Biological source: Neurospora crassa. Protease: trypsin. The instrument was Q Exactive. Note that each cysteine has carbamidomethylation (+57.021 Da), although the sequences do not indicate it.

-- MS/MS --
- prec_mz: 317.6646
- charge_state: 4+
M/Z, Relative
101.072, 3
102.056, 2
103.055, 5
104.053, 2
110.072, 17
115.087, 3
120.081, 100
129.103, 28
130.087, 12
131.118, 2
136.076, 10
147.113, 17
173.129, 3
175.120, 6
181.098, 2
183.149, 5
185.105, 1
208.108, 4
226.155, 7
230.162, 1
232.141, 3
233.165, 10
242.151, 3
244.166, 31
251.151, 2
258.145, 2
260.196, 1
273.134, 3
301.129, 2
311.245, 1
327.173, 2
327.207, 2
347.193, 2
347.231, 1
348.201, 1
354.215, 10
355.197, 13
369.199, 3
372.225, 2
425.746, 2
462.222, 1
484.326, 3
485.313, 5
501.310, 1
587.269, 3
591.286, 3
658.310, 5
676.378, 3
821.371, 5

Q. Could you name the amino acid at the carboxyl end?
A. R, that is, arginine.

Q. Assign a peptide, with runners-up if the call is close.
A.
#1 VPLHYASMHGR | near certain, 99%

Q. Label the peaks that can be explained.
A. {"imm M": 104.053, "imm H": 110.072, "imm Y": 136.076, "y1": 175.120, "y3^2": 185.105, "y2": 232.141, "y3": 369.199, "y5": 587.269, "y6": 658.310, "y7": 821.371}

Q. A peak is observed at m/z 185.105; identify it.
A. The signal at m/z 185.105 corresponds to y3^2, namely the last 3 residues (HGR), charge 2+.

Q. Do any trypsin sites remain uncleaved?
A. No.